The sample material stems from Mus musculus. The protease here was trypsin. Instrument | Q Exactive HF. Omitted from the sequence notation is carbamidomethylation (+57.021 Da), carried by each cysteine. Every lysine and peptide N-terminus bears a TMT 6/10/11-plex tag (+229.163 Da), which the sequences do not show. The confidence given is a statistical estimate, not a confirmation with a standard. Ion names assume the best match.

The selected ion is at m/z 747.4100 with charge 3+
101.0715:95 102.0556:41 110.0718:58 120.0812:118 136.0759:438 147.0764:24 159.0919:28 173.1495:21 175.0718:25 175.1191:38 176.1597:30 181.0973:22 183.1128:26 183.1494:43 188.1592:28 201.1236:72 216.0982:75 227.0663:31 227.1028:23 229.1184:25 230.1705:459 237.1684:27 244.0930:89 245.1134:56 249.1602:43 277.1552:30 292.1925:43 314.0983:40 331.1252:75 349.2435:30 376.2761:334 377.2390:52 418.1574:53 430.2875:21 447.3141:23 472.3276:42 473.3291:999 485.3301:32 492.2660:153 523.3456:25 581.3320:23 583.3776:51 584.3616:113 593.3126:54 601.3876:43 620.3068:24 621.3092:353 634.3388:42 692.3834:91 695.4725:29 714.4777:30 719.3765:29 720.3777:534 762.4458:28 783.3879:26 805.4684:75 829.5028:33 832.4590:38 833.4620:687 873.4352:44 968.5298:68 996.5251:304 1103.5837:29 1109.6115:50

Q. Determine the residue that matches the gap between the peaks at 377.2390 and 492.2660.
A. The gap amounts to 115.0270; the matching residue is aspartate (D) at residue mass 115.0269.

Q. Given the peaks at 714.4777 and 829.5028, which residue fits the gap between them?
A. Measured gap 115.0251 versus residue mass 115.0269: a match to aspartate (D).

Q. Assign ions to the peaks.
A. 376.2761 = y1 +K, 473.3291 = y2 +P, 237.1684 = y2²⁺, 601.3876 = y3 +Q, 714.4777 = y4 +L, 829.5028 = y5 +D, 377.2390 = b1 +F, 492.2660 = b2 +D, 621.3092 = b3 +E, 720.3777 = b4 +V, 833.4620 = b5 +L, 996.5251 = b6 +Y, 1109.6115 = b7 +L, 583.3776 = y3-H2O, 584.3616 = y3-NH3, 349.2435 = a1, 593.3126 = a3, 692.3834 = a4, 805.4684 = a5, 968.5298 = a6, 147.0764 = int SS-CO, 175.0718 = int SS, 183.1128 = int LS-H2O, 201.1236 = int LS, 216.0982 = int SQ, 229.1184 = int EV, 244.0930 = int QD, 249.1602 = int LY-CO, 277.1552 = int LY, 331.1252 = int SQD, 418.1574 = int SSQD, 101.0715 = imm Q, 102.0556 = imm E, 120.0812 = imm F, 136.0759 = imm Y, 230.1705 = intact tag

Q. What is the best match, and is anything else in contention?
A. FDEVLYLSSQDLQPK
Estimated probability: 90%

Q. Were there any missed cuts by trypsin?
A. Missed sites: 0.

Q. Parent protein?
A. Probable arginine--tRNA ligase, mitochondrial (Rars2, Q3U186), residues 505 to 519.

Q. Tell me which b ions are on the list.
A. b1, b2, b3, b4, b5, b6 and b7.